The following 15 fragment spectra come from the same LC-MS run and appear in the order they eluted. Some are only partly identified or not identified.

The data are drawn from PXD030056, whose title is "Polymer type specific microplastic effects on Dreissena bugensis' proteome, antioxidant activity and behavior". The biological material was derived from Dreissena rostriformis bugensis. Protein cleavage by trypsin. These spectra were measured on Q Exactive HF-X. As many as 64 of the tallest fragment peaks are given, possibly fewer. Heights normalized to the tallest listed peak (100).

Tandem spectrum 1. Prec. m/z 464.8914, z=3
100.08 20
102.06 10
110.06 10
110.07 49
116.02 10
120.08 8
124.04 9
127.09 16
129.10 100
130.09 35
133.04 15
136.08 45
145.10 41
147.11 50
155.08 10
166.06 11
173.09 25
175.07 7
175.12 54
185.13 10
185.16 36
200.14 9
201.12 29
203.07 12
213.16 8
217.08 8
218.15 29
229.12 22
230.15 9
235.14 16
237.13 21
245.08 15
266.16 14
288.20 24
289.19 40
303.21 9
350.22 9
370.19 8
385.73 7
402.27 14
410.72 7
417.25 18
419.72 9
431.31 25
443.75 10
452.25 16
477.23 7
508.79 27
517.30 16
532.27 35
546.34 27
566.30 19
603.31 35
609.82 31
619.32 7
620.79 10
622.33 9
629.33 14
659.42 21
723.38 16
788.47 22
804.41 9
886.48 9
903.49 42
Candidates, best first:
#1 KALSNDC[Carbamidomethyl]ADEIR selected as M+1, 0.90
Molecular formula: C55H94N18O22S | Monoisotopic mass: 1390.6511 Da | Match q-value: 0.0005
Labelled peaks:
* 102.06 = Imm-E
* 133.04 = Imm-C(cam)
* 175.12 = y1
* 200.14 = b2
* 288.20 = y2
* 417.25 = y3
* 532.27 = y4
* 603.31 = y5
* 629.33 = b6

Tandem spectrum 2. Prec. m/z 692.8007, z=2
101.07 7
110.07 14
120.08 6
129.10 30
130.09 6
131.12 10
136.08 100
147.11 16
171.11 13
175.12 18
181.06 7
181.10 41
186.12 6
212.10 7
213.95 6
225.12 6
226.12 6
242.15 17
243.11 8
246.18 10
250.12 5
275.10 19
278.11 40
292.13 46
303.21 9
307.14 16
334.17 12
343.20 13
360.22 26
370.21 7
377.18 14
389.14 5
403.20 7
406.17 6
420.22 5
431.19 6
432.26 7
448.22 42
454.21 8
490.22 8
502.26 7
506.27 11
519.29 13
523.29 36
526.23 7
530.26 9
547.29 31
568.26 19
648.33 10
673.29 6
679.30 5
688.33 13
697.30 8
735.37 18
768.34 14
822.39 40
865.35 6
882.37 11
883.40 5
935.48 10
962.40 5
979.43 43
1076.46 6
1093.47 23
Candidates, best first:
#1 YQNPNAENFC[Carbamidomethyl]K, 0.99
Molecular formula: C59H85N17O20S | Monoisotopic mass: 1383.5877 Da | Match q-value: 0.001 | From protein: RRM domain-containing protein (DPMN_017848, A0A9D4S7U8)
Labelled peaks:
* 101.07 = Imm-Q
* 120.08 = Imm-F
* 129.10 = y1-H2O
* 130.09 = y1-NH3
* 136.08 = Imm-Y
* 147.11 = y1
* 275.10 = b2-NH3
* 292.13 = b2
* 307.14 = y2
* 389.14 = b3-NH3
* 406.17 = b3
* 454.21 = y3
* 490.22 = y8++
* 526.23 = PNAEN internal
* 568.26 = y4
* 673.29 = PNAENF internal
* 697.30 = y5
* 768.34 = y6
* 865.35 = y7-NH3
* 882.37 = y7
* 962.40 = y8-NH3
* 979.43 = y8
* 1076.46 = y9-NH3
* 1093.47 = y9

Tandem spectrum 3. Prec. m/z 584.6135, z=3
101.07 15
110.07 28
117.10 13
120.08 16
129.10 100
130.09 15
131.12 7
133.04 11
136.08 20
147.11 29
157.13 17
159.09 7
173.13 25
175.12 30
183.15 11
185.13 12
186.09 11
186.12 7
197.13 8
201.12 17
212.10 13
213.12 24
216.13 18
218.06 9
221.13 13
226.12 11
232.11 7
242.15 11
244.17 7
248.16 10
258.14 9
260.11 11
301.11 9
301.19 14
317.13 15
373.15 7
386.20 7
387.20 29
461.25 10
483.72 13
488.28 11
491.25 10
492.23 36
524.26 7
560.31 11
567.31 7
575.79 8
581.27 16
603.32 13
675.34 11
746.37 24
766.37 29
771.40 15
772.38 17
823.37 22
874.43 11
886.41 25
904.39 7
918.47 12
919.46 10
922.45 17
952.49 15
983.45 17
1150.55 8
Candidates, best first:
#1 VC[Carbamidomethyl]GVGQDLVNQGHPDR selected as M+1, 0.99
Molecular formula: C71H115N25O25S | Monoisotopic mass: 1749.8217 Da | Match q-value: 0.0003 | From protein: Uncharacterized protein (DPMN_097320, A0A9D4LD30)
Labelled peaks:
* 101.07 = Imm-Q
* 110.07 = Imm-H
* 133.04 = Imm-C(cam)
* 175.12 = y1
* 232.11 = a2
* 260.11 = b2
* 301.11 = GQD internal
* 317.13 = b3
* 387.20 = y3
* 524.26 = y4
* 575.79 = y10++
* 581.27 = y5
* 746.37 = y14++
* 823.37 = y7
* 922.45 = y8
* 1150.55 = y10

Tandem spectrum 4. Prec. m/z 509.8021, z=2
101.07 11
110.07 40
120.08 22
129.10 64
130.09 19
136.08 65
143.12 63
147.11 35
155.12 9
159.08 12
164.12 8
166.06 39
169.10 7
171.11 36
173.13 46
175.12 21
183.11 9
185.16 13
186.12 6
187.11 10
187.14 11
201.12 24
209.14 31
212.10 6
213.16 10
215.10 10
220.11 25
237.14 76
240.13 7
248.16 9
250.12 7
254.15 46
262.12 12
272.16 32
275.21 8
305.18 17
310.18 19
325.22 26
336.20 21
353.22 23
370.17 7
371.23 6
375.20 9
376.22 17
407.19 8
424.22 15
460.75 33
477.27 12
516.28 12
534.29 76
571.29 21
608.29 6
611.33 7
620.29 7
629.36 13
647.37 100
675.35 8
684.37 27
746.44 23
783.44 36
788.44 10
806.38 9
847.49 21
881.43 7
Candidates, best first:
#1 GLTVLGTAGTK selected as M+1, 0.70
#2 GLTVIGTAGTK selected as M+1, 0.30
Leucine and isoleucine cannot be told apart here.
Labelled peaks (top candidate):
* 129.10 = y1-H2O
* 130.09 = y1-NH3
* 143.12 = a2
* 147.11 = y1
* 171.11 = b2
* 248.16 = y2
* 254.15 = b3-H2O
* 272.16 = b3
* 305.18 = y3
* 353.22 = b4-H2O
* 371.23 = b4
* 376.22 = y4
* 477.27 = y5
* 516.28 = y6-H2O
* 534.29 = y6
* 629.36 = y7-H2O
* 647.37 = y7
* 746.44 = y8
* 847.49 = y9

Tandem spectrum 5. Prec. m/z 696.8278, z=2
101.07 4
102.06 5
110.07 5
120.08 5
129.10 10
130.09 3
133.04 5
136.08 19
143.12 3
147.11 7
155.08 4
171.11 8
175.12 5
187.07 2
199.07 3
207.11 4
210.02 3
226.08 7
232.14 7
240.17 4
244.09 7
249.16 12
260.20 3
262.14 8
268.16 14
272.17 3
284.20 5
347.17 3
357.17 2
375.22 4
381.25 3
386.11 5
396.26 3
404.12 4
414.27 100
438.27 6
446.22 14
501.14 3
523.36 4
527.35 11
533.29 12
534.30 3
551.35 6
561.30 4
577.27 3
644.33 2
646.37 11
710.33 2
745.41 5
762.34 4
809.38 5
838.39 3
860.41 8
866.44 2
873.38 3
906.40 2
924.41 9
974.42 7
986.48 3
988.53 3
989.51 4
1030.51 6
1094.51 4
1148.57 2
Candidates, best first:
#1 ENC[Carbamidomethyl]DQVISALDK selected as M+1, 0.99
Molecular formula: C56H94N16O23S | Monoisotopic mass: 1390.6398 Da | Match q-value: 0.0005 | From protein: Uncharacterized protein (DPMN_024711, A0A9D4LRV9)
Labelled peaks:
* 101.07 = Imm-Q
* 102.06 = a1
* 129.10 = y1-H2O
* 130.09 = y1-NH3
* 133.04 = Imm-C(cam)
* 147.11 = y1
* 226.08 = b2-H2O
* 244.09 = b2
* 262.14 = y2
* 375.22 = y3
* 386.11 = b3-H2O
* 404.12 = b3
* 501.14 = b4-H2O
* 533.29 = y5
* 646.37 = y6
* 988.53 = y9
* 1148.57 = y10

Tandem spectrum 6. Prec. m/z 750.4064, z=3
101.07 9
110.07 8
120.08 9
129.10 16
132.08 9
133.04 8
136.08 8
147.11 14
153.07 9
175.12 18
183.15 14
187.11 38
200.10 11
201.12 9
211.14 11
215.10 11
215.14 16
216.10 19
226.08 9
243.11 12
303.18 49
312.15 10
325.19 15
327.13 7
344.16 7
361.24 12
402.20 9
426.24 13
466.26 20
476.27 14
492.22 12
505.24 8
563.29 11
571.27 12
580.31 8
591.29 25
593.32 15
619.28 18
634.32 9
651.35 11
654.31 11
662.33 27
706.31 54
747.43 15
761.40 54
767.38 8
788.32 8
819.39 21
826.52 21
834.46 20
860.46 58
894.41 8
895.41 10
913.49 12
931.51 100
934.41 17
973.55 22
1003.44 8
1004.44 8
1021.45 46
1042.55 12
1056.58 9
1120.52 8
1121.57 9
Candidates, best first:
#1 ADAPHVAVVLTNQPSGTIDTIK selected as M+2, 0.98
Molecular formula: C98H163N27O33 | Monoisotopic mass: 2246.1907 Da | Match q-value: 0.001 | From protein: VWFA domain-containing protein (DPMN_173140, A0A9D4E249)
Labelled peaks:
* 101.07 = Imm-Q
* 110.07 = Imm-H
* 129.10 = y1-H2O
* 147.11 = y1
* 344.16 = TNQ internal
* 361.24 = y3
* 466.26 = y9++
* 476.27 = y4
* 492.22 = b5
* 563.29 = a6
* 571.27 = PSGTID internal
* 591.29 = b6
* 662.33 = b7
* 747.43 = y7
* 761.40 = b8
* 834.46 = y8
* 860.46 = b9
* 931.51 = y9
* 973.55 = b10
* 1042.55 = y10-NH3
* 1056.58 = b11-H2O

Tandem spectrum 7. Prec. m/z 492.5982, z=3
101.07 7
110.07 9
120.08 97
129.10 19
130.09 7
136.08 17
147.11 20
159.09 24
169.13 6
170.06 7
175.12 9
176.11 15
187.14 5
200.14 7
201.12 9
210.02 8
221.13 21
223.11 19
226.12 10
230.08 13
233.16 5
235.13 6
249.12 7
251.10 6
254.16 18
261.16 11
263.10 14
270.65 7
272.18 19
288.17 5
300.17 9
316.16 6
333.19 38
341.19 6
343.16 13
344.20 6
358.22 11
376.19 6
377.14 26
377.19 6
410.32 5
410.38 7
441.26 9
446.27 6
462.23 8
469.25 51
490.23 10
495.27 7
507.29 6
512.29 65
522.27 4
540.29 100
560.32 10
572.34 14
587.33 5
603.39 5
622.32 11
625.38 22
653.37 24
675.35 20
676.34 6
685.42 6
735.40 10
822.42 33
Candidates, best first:
#1 RPSQALFDNLWK selected as M+1, 0.99
Molecular formula: C68H103N19O18 | Monoisotopic mass: 1473.7728 Da | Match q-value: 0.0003 | From protein: NAD(P)H-hydrate epimerase (DPMN_032127, A0A9D4M166)
Labelled peaks:
* 101.07 = Imm-Q
* 120.08 = Imm-F
* 129.10 = y1-H2O
* 130.09 = y1-NH3
* 147.11 = y1
* 159.09 = Imm-W
* 226.12 = b4-H2O++
* 230.08 = DN internal
* 235.13 = b4++
* 254.16 = b2
* 263.10 = FD internal
* 270.65 = b5++
* 272.18 = LW-CO internal
* 300.17 = LW internal
* 316.16 = y2-NH3
* 333.19 = y2
* 341.19 = b3
* 343.16 = DNL internal
* 376.19 = LFD internal
* 377.14 = FDN internal
* 441.26 = a4
* 446.27 = y3
* 469.25 = b4
* 490.23 = LFDN internal
* 512.29 = a5
* 540.29 = b5
* 560.32 = y4
* 625.38 = a6
* 653.37 = b6
* 675.35 = y5
* 822.42 = y6

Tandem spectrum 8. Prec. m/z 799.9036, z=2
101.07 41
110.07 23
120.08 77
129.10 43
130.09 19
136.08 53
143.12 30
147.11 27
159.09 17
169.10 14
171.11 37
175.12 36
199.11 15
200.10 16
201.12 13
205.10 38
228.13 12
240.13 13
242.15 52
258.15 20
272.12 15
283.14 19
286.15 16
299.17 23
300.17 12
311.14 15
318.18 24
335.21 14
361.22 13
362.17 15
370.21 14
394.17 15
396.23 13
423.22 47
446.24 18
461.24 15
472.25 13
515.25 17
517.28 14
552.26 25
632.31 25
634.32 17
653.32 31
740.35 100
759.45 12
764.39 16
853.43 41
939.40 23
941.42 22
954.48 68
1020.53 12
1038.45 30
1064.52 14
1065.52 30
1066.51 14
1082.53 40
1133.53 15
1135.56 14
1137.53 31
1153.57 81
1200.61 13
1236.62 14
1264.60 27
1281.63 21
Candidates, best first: unassigned

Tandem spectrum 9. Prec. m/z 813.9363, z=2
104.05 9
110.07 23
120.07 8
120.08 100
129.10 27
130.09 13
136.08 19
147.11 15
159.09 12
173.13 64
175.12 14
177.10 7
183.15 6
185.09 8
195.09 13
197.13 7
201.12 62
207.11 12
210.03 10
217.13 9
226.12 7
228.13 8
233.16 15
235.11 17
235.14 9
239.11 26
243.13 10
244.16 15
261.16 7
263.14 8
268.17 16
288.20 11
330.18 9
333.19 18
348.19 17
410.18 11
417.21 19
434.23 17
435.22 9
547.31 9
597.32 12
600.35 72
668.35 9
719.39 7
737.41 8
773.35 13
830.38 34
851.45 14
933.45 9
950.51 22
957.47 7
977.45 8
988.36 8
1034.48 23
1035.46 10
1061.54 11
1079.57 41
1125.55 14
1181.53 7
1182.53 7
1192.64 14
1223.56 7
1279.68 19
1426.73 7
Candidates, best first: no peptide assigned

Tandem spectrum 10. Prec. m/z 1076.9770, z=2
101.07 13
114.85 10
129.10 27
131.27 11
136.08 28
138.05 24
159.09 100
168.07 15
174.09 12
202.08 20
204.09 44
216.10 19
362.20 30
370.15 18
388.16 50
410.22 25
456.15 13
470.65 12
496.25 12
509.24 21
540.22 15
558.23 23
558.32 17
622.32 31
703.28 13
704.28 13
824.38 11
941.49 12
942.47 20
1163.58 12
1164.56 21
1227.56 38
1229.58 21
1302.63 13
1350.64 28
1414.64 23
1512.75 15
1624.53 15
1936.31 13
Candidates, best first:
#1 NSWSTYWGNDGYVLM[Oxidation]SQK selected as M+1, 0.90
Molecular formula: C96H134N24O31S | Monoisotopic mass: 2150.9368 Da | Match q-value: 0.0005 | From protein: Counting factor associated protein D (DPMN_137614, A0A9D4JHU1)
Labelled peaks:
* 101.07 = Imm-Q
* 129.10 = y1-H2O
* 136.08 = Imm-Y
* 159.09 = Imm-W
* 174.09 = a2
* 202.08 = b2
* 216.10 = SQ internal
* 362.20 = y3
* 370.15 = b3-H2O
* 388.16 = b3
* 509.24 = y4
* 558.23 = b5-H2O
* 558.32 = y5-CH4SO
* 622.32 = y5
* 941.49 = y8
* 1227.56 = y11

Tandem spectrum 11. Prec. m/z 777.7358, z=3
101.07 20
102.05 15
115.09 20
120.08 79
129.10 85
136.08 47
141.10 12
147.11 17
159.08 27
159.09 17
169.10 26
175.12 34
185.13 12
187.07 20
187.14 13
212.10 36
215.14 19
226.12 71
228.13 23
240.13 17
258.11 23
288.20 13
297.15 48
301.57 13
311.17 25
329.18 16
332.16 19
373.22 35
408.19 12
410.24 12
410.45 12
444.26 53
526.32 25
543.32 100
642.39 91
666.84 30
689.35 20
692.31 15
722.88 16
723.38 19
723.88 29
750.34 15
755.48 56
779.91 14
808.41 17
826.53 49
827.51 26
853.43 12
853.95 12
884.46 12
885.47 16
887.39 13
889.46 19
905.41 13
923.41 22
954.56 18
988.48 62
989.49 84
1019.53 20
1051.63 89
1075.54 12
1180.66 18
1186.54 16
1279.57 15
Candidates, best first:
#1 N[Deamidated]GLTGSSFSAVQEPQALVVAPTR selected as M+1, 0.90
Molecular formula: C101H164N28O35 | Monoisotopic mass: 2329.1914 Da | From protein: RNA helicase (DPMN_105108, A0A9D4HE82)
Labelled peaks:
* 101.07 = Imm-Q
* 102.05 = Imm-E
* 120.08 = Imm-F
* 175.12 = y1
* 297.15 = PQA internal
* 329.18 = GLTG internal
* 373.22 = y3
* 410.24 = PQAL internal
* 444.26 = y4
* 526.32 = y10++
* 543.32 = y5
* 642.39 = y6
* 755.48 = y7
* 905.41 = b10-H2O
* 923.41 = b10
* 954.56 = y9
* 1051.63 = y10
* 1180.66 = y11
* 1279.57 = b13

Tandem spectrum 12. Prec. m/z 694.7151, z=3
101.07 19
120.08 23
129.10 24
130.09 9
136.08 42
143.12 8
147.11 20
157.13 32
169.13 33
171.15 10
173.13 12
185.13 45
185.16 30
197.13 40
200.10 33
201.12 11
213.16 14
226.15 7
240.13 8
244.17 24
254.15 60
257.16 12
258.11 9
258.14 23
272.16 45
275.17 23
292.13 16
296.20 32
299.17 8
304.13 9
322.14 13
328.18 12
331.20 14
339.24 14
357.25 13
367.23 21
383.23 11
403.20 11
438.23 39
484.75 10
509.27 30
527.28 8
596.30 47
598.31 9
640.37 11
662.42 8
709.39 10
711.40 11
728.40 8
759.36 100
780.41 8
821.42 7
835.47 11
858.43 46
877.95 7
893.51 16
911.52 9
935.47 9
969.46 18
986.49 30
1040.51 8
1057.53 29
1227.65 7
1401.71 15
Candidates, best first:
#1 LASLPVVSSGIAQVYSAYQK selected as M+1, 0.99
Molecular formula: C95H153N23O29 | Monoisotopic mass: 2080.1205 Da | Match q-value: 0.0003 | From protein: Perilipin (DPMN_154747, A0A9D4FMM2)
Labelled peaks:
* 101.07 = Imm-Q
* 129.10 = y1-H2O
* 130.09 = y1-NH3
* 136.08 = Imm-Y
* 147.11 = y1
* 157.13 = a2
* 169.13 = PV-CO internal
* 173.13 = SL-CO internal
* 185.13 = b2
* 197.13 = PV internal
* 200.10 = AQ internal
* 201.12 = SL internal
* 244.17 = a3
* 254.15 = b3-H2O
* 257.16 = y2-H2O
* 258.14 = y2-NH3
* 272.16 = b3
* 275.17 = y2
* 292.13 = YQ internal
* 296.20 = PVV internal
* 299.17 = AQV internal
* 304.13 = YSA-H2O internal
* 322.14 = YSA internal
* 367.23 = b4-H2O
* 383.23 = PVVS internal
* 438.23 = y3
* 484.75 = y8-H2O++
* 509.27 = y4
* 527.28 = PVVSSG internal
* 596.30 = y5
* 662.42 = b7-H2O
* 759.36 = y6
* 858.43 = y7
* 893.51 = b10-H2O
* 911.52 = b10
* 969.46 = y8-NH3
* 986.49 = y8
* 1040.51 = y9-NH3
* 1057.53 = y9
* 1401.71 = y13

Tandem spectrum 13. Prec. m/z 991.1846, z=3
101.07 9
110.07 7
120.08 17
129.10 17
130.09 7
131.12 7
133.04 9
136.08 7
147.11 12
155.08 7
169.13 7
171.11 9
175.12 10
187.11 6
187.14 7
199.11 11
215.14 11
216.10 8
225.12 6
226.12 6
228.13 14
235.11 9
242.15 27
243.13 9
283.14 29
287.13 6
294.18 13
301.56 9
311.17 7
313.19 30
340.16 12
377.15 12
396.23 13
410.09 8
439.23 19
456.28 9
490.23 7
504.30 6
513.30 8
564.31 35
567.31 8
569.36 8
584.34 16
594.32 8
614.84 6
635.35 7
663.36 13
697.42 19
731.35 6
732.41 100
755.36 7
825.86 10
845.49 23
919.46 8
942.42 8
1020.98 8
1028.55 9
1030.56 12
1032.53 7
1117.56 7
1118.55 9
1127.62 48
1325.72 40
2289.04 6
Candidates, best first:
#1 IQALTGIINTMIESC[Carbamidomethyl]PTPGQIPNQVFK selected as M+1, 0.95
Molecular formula: C131H216N34O40S2 | Monoisotopic mass: 2969.5355 Da | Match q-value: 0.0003 | From protein: HECT-type E3 ubiquitin transferase (DPMN_017284, A0A9D4NEX0)
Labelled peaks:
* 101.07 = Imm-Q
* 120.08 = Imm-F
* 129.10 = y1-H2O
* 130.09 = y1-NH3
* 133.04 = Imm-C(cam)
* 147.11 = y1
* 155.08 = PG internal
* 171.11 = GI internal
* 187.14 = LT-CO internal
* 199.11 = PT internal
* 215.14 = LT internal
* 216.10 = NT internal
* 225.12 = b2-NH3
* 228.13 = IN internal
* 242.15 = b2
* 243.13 = IE internal
* 283.14 = PGQ internal
* 294.18 = y2
* 313.19 = b3
* 340.16 = PNQ internal
* 396.23 = PGQI internal
* 439.23 = PNQV internal
* 564.31 = y10++
* 567.31 = b6-NH3
* 584.34 = b6
* 594.32 = PTPGQI internal
* 614.84 = y11++
* 635.35 = y5
* 663.36 = y12++
* 697.42 = b7
* 732.41 = y6
* 845.49 = y7
* 1030.56 = y9
* 1127.62 = y10
* 1325.72 = y12

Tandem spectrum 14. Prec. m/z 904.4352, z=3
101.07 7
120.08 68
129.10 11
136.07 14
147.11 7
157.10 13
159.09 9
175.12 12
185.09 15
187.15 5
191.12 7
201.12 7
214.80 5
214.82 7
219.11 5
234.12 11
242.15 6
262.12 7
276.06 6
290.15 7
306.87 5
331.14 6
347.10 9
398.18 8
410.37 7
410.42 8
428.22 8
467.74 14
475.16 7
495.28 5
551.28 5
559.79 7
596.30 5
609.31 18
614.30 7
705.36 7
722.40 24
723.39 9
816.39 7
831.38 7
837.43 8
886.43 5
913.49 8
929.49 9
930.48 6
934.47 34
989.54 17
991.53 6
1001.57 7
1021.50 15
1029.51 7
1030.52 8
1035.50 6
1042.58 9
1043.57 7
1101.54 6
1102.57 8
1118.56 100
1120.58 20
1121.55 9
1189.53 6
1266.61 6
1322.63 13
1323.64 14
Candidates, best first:
#1 AALGDSVSLVC[Carbamidomethyl]DAQ[Deamidated]GFPSPDITWFR selected as M+1, 0.55
#2 AALGDSVSLVC[Carbamidomethyl]DAQGFPSPDITWFR selected as M+2, 0.35
A deamidated peptide is hard to tell from a heavier isotope of the unmodified one.
From protein: Basement membrane-specific heparan sulfate proteoglycan core protein (DPMN_129146, A0A9D4H579)
Labelled peaks (top candidate):
* 120.08 = Imm-F
* 157.10 = PS-CO internal
* 159.09 = Imm-W
* 175.12 = y1
* 185.09 = PS internal
* 201.12 = SL internal
* 242.15 = ALG internal
* 276.06 = C[Carbamidomethyl]D internal
* 347.10 = C[Carbamidomethyl]DA internal
* 428.22 = b5
* 467.74 = y7++
* 551.28 = y9-NH3++
* 559.79 = y9++
* 596.30 = b7-H2O
* 609.31 = y4
* 614.30 = b7
* 705.36 = y5-NH3
* 722.40 = y5
* 837.43 = y6
* 913.49 = b10
* 934.47 = y7
* 1021.50 = y8
* 1101.54 = y9-NH3
* 1118.56 = y9
* 1322.63 = y11
* 1323.64 = y11 13C

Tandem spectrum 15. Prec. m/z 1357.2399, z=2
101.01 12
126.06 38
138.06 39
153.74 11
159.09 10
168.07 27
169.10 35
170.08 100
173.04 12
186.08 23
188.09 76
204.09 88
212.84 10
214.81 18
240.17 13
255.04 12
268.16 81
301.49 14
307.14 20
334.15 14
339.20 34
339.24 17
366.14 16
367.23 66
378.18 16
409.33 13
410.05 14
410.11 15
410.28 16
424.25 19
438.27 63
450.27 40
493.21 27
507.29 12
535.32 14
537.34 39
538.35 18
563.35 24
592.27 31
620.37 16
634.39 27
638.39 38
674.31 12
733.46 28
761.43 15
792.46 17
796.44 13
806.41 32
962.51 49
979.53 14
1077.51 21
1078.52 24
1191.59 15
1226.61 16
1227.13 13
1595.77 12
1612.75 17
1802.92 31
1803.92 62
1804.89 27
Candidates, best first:
#1 GLPAVVTISAPATETLIDGVTLVDAC[Carbamidomethyl]K selected as M+2, 0.99
Molecular formula: C119H203N29O40S | Monoisotopic mass: 2710.4463 Da | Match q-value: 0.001 | From protein: Hcy-binding domain-containing protein (DPMN_160246, A0A9D4INK9)
Labelled peaks:
* 240.17 = a3
* 268.16 = b3
* 307.14 = y2
* 339.20 = b4
* 367.23 = PAVV internal
* 378.18 = y3
* 438.27 = b5
* 493.21 = y4
* 537.34 = b6
* 592.27 = y5
* 620.37 = b7-H2O
* 638.39 = b7
* 733.46 = b8-H2O
* 806.41 = y7
* 962.51 = y9
* 1077.51 = y10
* 1078.52 = y10 13C
* 1802.92 = y17
* 1803.92 = y17 13C